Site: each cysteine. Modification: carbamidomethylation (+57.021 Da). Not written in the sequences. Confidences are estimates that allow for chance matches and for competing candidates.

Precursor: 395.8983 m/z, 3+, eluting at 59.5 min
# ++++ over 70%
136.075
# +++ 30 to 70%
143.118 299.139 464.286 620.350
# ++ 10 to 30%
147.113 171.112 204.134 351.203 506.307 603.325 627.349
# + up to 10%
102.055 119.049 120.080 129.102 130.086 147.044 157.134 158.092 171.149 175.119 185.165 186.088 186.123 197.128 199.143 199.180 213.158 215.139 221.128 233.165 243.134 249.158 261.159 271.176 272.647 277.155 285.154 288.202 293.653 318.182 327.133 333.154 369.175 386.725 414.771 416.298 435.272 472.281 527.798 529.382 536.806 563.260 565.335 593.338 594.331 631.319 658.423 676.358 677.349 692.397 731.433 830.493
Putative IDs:
1) LEDGIELLKR, probability 85%
2) LEDGIELKLR, probability 5%
Modifications: none
Formula: C52H92N14O17
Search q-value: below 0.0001
Assignments, assuming the first: 175.119 y1, 416.298 y3, 529.382 y4, 658.423 y5, 414.771 y7²⁺, 472.281 y8²⁺, 536.806 y9²⁺, 243.134 b2, 158.092 y1-NH3, 527.798 y9-H2O²⁺, 215.139 a2, 102.055 imm. E

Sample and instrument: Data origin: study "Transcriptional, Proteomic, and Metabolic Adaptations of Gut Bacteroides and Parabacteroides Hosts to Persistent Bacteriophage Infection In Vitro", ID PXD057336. Cleavage enzyme: trypsin. Spectra were acquired by HCD fragmentation; the instrument was Orbitrap Exploris 480.